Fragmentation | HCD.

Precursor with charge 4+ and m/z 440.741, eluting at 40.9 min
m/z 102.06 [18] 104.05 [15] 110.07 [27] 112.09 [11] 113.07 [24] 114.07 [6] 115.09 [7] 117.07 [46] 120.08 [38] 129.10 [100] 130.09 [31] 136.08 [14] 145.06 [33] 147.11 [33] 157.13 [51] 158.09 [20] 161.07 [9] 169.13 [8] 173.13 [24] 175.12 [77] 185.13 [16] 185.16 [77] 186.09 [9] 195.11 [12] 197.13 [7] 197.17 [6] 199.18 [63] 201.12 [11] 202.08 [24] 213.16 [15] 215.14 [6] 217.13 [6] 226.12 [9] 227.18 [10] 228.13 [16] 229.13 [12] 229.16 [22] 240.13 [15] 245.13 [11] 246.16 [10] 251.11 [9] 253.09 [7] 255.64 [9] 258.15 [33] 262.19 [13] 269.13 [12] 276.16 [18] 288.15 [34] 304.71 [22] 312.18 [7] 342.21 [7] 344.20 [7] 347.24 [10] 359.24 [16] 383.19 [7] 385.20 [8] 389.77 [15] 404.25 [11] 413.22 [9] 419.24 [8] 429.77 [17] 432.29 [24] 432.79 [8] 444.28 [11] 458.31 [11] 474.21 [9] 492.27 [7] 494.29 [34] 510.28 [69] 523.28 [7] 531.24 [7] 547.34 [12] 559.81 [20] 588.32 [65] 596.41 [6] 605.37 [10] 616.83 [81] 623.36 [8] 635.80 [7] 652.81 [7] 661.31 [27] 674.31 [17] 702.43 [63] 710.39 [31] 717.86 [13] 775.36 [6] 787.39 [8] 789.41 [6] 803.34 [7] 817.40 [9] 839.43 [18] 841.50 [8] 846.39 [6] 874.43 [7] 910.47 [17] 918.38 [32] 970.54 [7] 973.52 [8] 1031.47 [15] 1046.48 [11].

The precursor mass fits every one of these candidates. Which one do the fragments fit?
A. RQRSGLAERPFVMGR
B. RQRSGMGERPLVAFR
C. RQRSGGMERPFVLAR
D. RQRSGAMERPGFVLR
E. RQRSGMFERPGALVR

Choice C, RQRSGGMERPFVLAR.

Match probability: 99%
Peaks accounted for:
102.06,immonium E
104.05,immonium M
112.09,immonium R-17
120.08,immonium F
158.09,y1-17
175.12,y1
202.08,SGG internal
229.13,y2-17
246.16,y2
342.21,y3-17
344.20,PFV internal
359.24,y3
429.77,y7^2+
458.31,y4
474.21,GMER internal
494.29,y8^2+
559.81,y9^2+
588.32,y10^2+
605.37,y5
616.83,y11^2+
702.43,y6
841.50,y7-17
970.54,y8-17